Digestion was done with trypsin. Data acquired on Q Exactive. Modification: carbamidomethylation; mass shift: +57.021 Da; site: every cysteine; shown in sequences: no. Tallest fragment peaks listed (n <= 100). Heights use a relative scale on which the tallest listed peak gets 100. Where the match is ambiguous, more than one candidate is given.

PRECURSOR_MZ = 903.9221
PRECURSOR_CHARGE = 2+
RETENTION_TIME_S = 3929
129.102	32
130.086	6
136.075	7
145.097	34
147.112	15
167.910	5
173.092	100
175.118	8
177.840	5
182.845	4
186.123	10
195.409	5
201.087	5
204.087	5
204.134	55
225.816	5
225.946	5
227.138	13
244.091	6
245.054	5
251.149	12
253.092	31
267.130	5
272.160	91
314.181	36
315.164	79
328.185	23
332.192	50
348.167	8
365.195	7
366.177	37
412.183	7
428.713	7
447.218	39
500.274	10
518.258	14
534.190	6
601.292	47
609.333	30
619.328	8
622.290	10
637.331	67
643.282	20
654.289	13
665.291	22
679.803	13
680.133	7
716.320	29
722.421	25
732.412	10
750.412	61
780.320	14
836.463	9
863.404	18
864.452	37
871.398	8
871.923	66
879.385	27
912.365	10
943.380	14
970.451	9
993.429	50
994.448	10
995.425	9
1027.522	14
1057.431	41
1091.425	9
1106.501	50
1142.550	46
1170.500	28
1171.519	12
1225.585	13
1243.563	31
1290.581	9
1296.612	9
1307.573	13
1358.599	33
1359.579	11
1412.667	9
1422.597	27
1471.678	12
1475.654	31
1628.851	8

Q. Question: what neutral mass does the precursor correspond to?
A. 1805.830 Da [(m/z − 1.00728) × 2].

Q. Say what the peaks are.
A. b2 = 173.09 | b3 = 272.16 | y3-NH3 = 315.16 | b6 = 637.33 | p-CH4SO(2+) = 871.92 | b7 = 750.41 | y2 = 204.13 | y3 = 332.19 | y9-CH4SO = 993.43 | y6-CH4SO = 601.29 | b10 = 1142.55 | y9 = 1057.43 | y4 = 447.22 | b8 = 864.45 | internal IDH = 366.18 | y3-H2O = 314.18 | a2 = 145.10 | y12-CH4SO = 1358.60 | y1-H2O = 129.10 | y11-CH4SO = 1243.56 | internal DH = 253.09 | b13 = 1475.65 | a6 = 609.33 | y7-CH4SO = 716.32 | y10 = 1170.50 | y8-CH4SO = 879.39 | y12 = 1422.60 | a7 = 722.42 | internal VID = 328.19 | y6 = 665.29 | y1 = 147.11 | y8 = 943.38 | y5 = 518.26 | b9 = 1027.52 | y7 = 780.32 | y11 = 1307.57 | y11(2+) = 654.29 | b11-CH4SO = 1225.59 | internal HL = 251.15 | y13-CH4SO = 1471.68 | y11-CH4SO(2+) = 622.29 | y2-H2O = 186.12 | b7-H2O = 732.41 | b5 = 500.27 | a8 = 836.46 | b6-H2O = 619.33 | internal HLN = 365.20 | imm Y = 136.08 | y1-NH3 = 130.09 | internal DQ = 244.09

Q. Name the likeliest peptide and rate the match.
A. TAVIDHLNYDM[Oxidation]ADQGK
Chance of being right: 99%

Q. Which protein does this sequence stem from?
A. Dolichyl-diphosphooligosaccharide--protein glycosyltransferase 48 kDa subunit (MEDL_40754, A0A8S3T8M1), residues 134 to 149; the same sequence is also encoded elsewhere (other genes: 1).